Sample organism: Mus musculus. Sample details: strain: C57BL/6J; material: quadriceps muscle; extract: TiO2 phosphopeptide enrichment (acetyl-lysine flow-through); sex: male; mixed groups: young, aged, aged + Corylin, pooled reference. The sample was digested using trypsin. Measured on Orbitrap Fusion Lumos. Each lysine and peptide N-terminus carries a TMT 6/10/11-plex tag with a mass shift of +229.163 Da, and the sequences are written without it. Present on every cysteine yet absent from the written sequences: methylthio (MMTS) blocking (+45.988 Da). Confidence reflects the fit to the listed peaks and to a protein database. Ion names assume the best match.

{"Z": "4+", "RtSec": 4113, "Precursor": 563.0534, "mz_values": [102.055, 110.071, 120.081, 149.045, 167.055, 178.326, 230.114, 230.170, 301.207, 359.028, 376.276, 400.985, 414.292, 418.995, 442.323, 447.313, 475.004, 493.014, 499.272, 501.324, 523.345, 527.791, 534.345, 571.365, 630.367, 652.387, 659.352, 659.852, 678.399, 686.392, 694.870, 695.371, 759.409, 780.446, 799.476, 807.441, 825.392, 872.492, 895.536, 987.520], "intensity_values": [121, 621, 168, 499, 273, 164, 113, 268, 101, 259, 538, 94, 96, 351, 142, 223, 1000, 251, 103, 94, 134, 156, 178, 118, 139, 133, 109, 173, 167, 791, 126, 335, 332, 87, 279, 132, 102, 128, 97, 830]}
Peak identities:
ion	m/z
b4	686.392
y1	376.276
b5	799.476
whole tag	230.170
y2	447.313
y3	534.345
y5	678.399
b2	442.323
y6	807.441
immonium E	102.055
b3	571.365
Best hit: VIEDLEDTAVQEGSSAK [very high, 99%]
Modified residues: only the fixed ones
Explained intensity: 30%
Bonds covered: 9 of 16
Protein match: Obscurin (Obscn, A2AAJ9)
Residues: 3439-3455
Species: Mus musculus
Order not shown by the fragments: V1-I2, E6-Q11, G13-S14